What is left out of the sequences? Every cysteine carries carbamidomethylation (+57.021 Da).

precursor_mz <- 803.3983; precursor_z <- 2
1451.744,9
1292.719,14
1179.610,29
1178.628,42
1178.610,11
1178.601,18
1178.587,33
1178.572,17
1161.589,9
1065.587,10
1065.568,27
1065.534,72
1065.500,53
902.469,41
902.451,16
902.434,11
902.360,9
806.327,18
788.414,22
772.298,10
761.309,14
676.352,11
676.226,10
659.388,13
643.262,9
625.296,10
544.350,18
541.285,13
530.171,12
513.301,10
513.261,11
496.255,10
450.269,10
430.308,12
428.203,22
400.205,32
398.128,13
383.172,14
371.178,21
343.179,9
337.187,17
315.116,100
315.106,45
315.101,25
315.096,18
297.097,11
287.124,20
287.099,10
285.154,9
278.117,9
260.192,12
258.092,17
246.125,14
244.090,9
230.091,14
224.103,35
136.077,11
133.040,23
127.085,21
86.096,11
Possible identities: {"GPCIIYNEDNGIIK": "99%"}
PTMs: only the fixed ones
Chemical formula: C70H112N18O23S
Error: -3.0 ppm
Intensity explained: 40%
Cleavages seen: 10 of 13
Protein's organism: Homo sapiens
Annotated peaks: L/I immonium at 86.10 | a2 at 127.09 | Y immonium at 136.08 | y2 at 260.19 | internal DNG at 287.10 | a3 at 287.12 | b3-18 at 297.10 | b3 at 315.12 | internal PCI at 371.18 | a4 at 400.21 | b4 at 428.20 | y4 at 430.31 | b5 at 541.29 | y5 at 544.35 | y6 at 659.39 | y7 at 788.41 | y8 at 902.45 | y9 at 1065.53 | y10-17 at 1161.59 | y10 at 1178.60 | y12 at 1451.74

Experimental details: Source organism: Homo sapiens. The digest was prepared with trypsin. Spectra were acquired on TripleTOF 5600.